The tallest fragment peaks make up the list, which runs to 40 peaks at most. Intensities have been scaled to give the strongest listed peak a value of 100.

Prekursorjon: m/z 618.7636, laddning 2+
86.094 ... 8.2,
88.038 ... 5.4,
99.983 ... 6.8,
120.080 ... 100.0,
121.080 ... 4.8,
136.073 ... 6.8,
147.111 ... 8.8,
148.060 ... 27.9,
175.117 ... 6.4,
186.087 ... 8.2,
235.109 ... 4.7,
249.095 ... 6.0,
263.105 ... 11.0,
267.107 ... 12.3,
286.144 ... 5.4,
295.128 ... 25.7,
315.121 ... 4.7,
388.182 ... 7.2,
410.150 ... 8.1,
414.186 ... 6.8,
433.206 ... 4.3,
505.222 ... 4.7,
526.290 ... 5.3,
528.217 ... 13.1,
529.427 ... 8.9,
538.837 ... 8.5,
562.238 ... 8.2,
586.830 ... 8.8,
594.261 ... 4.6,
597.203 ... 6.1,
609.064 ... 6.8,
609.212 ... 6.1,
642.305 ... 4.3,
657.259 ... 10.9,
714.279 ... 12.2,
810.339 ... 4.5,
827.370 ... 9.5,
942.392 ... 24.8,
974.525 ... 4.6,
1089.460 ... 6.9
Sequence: HENFEGLDFE
Probability: 99%
Modified residues: none
Error: +2.6 ppm
Bonds covered: 7 of 9
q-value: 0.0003
From protein: Proteasome subunit beta (psmB, I3R519)
Protein positions: 236-245
Organism: Haloferax mediterranei
Ion assignments:
- y1, 148.060
- y2, 295.128
- y3, 410.150
- b2, 267.107
- b4, 528.217
- b5, 657.259
- b6, 714.279
- b7, 827.370
- b7++, 414.186
- b8, 942.392
- b9, 1089.460
- y4-H2O, 505.222
- b2-H2O, 249.095
- b7-NH3, 810.339
- int. GLDF, 433.206
- L/I immonium, 86.094
- D immonium, 88.038
- F immonium, 120.080

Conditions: The sample was taken from Haloferax mediterranei ATCC 33500. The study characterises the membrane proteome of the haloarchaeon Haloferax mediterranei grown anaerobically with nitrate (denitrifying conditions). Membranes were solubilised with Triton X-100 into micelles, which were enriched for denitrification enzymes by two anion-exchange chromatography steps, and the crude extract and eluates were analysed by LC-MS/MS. Experimental condition: strain: R-4 (ATCC 33500); material: membrane fraction (detergent micelles); genotype: wild type; treatment: anaerobic with 50 mM nitrate (denitrifying); time: 6 days anaerobic incubation; medium: 20% salt water with 0.5% yeast extract; extract: Triton X-100 solubilised membrane proteins; method: reversed-phase peptide LC, positive ESI QTOF, Auto MS/MS. Proteins were subjected to digestion with trypsin. The fragments were produced by CID.